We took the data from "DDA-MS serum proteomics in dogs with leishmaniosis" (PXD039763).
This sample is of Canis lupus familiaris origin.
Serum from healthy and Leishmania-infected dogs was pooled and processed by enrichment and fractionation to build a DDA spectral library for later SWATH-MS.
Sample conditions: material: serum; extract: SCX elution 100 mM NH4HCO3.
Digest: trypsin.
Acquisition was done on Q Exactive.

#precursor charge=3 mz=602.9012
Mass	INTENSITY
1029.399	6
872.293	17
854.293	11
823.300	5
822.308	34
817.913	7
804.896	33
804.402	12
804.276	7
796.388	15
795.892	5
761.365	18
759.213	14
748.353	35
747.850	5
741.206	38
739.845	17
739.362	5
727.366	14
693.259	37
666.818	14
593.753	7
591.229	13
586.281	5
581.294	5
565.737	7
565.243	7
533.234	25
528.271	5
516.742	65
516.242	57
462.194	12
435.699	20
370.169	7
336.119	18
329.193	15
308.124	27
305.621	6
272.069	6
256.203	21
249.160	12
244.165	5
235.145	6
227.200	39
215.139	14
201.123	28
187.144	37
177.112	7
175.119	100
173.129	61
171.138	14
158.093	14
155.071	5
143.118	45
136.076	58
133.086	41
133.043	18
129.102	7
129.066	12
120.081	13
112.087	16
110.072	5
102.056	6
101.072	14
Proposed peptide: EC[Carbamidomethyl]C[Carbamidomethyl]HGDLLEC[Carbamidomethyl]AD[Carbamidomethyl]DR
Match confidence: 0.40
Also possible: EC[Carbamidomethyl]C[Carbamidomethyl]HGDLLEC[Carbamidomethyl]ADD[Carbamidomethyl]R (0.35)
The site of the modification is ambiguous.
Annotated peaks (best match):
ion	m/z
a1	102.056
H immonium	110.072
R-NH3 immonium	112.087
C(cam) immonium	133.043
y1-NH3	158.093
y1	175.119
b2-H2O	272.069
y3	462.194
y4	533.234
y5	693.259
b6-H2O	741.206
b6	759.213
y6	822.308
b7-H2O	854.293
b7	872.293